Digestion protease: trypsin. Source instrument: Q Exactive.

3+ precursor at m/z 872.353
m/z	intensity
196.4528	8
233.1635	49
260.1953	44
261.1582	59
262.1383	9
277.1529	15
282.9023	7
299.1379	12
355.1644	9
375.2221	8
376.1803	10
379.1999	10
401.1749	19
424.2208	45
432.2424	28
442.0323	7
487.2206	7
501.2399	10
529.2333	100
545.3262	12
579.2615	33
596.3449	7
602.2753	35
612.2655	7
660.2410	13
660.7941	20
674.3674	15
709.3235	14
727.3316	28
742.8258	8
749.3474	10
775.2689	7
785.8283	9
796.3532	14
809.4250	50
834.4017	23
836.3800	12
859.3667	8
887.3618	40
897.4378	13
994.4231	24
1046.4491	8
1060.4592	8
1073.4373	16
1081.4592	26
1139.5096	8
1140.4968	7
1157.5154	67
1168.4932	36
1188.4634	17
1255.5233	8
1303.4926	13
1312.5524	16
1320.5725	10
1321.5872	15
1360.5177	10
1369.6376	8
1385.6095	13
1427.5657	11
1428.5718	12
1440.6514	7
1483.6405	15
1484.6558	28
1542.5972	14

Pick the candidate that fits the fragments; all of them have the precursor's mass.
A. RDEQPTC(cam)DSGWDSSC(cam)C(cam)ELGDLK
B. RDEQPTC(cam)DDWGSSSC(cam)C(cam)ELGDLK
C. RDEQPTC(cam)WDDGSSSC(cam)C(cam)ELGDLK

Pick C, RDEQPTC(cam)WDDGSSSC(cam)C(cam)ELGDLK. Matching the b and y ions to the spectrum gives 13 for A, 17 for B and 21 for C.

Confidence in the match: 99%
Peak annotations: {"y2": 260.1953, "b6-H2O++": 355.1644, "y3": 375.2221, "b3": 401.1749, "y4": 432.2424, "a4": 501.2399, "b4": 529.2333, "y5": 545.3262, "int(PTC(cam)WD)": 660.2410, "y6": 674.3674, "b6-H2O": 709.3235, "b6": 727.3316, "int(PTC(cam)WDD)": 775.2689, "y7": 834.4017, "a7": 859.3667, "b7": 887.3618, "y8": 994.4231, "b8": 1073.4373, "y9": 1081.4592, "y10": 1168.4932, "b9": 1188.4634, "y11": 1255.5233, "b10": 1303.4926, "y12": 1312.5524, "b11": 1360.5177, "y13": 1427.5657, "y13 13C": 1428.5718, "y14": 1542.5972}